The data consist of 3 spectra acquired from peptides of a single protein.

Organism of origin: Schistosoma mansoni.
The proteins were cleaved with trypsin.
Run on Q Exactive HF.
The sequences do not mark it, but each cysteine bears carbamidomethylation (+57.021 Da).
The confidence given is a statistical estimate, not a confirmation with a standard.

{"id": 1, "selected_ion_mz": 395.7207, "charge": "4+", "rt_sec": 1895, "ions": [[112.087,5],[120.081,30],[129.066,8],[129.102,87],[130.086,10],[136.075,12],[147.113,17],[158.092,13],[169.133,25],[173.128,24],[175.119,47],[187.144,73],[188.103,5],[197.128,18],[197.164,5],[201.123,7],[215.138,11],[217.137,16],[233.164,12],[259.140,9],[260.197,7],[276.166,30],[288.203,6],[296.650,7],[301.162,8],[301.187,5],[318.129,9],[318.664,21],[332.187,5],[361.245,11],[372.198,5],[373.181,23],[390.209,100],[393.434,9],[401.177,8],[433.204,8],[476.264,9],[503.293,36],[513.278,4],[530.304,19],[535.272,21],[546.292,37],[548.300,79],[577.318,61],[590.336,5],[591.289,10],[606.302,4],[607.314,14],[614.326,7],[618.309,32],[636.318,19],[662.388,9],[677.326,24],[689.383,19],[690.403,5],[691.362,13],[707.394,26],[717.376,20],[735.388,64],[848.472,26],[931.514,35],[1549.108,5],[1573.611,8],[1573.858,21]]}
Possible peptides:
1. SGRPHTVLTQINTR (prob. 99%)
Matched peaks:
y1: 175.119
y2: 276.166
y3: 390.209
y4: 503.293
b3: 301.162
b5: 535.272
b6: 636.318
b6^2: 318.664
b7: 735.388
b8: 848.472
y1-NH3: 158.092
y2-NH3: 259.140
y3-H2O: 372.198
y3-NH3: 373.181
y5-NH3: 614.326
b6-H2O: 618.309
b7-H2O: 717.376
b9-H2O: 931.514
a7: 707.394
imm(R-NH3): 112.087

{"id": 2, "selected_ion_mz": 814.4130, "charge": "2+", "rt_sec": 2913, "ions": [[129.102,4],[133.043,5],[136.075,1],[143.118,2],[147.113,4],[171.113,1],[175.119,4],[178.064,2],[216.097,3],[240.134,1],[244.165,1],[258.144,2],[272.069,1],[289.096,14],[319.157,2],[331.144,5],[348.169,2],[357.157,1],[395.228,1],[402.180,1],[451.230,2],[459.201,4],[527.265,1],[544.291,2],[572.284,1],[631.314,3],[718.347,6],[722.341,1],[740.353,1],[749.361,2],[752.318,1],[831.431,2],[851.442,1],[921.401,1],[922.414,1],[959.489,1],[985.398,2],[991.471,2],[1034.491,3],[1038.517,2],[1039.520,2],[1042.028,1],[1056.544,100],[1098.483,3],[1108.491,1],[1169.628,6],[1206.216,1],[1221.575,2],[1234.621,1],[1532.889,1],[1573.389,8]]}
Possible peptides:
1. GLCQIPQLSGPTSNR (prob. 99%)
Matched peaks:
y1: 175.119
y6: 631.314
y7: 718.347
y8: 831.431
y9: 959.489
y10: 1056.544
y11: 1169.628
b2: 171.113
b3: 331.144
b4: 459.201
b5: 572.284
y10-NH3: 1039.520
b12-H2O: 1234.621
a2: 143.118
a5: 544.291
int. LSG-H2O: 240.134
int. LSG: 258.144
int. CQ: 289.096
int. LCQ: 402.180
imm(C(cam)): 133.043
Apparently also in the isolation window: ADIEAHDINELMEK (2+), giving y1 147.113, b7 752.318, y8 991.471, b10 1108.491, b11 1221.575

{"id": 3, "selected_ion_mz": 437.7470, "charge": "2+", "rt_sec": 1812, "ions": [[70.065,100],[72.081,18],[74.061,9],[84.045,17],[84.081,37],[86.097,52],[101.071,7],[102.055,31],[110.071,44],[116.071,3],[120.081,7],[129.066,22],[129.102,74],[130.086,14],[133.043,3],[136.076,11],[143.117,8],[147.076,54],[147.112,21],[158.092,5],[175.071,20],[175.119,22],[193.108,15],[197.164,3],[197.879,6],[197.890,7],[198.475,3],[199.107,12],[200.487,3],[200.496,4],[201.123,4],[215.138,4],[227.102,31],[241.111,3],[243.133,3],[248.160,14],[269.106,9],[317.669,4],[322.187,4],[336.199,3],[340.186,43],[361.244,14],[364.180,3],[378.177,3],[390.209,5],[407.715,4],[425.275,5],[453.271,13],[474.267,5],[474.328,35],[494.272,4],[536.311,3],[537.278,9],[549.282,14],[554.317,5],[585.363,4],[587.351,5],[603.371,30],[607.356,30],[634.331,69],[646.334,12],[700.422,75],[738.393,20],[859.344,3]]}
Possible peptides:
1. SSPELLTK (prob. 99%)
Matched peaks:
y1: 147.112
y2: 248.160
y3: 361.244
y4: 474.328
y5: 603.371
y6: 700.422
b2: 175.071
y1-H2O: 129.102
y1-NH3: 130.086
y5-H2O: 585.363
a2: 147.076
int. PEL: 340.186
int. PELL: 453.271
int. PELLT: 554.317
imm(P): 70.065
imm(T): 74.061
imm(E-H2O): 84.045
imm(K-NH3): 84.081
imm(L/I): 86.097
imm(E): 102.055

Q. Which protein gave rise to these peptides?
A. Erythrocyte membrane protein, putative (A0A5K4F7L8).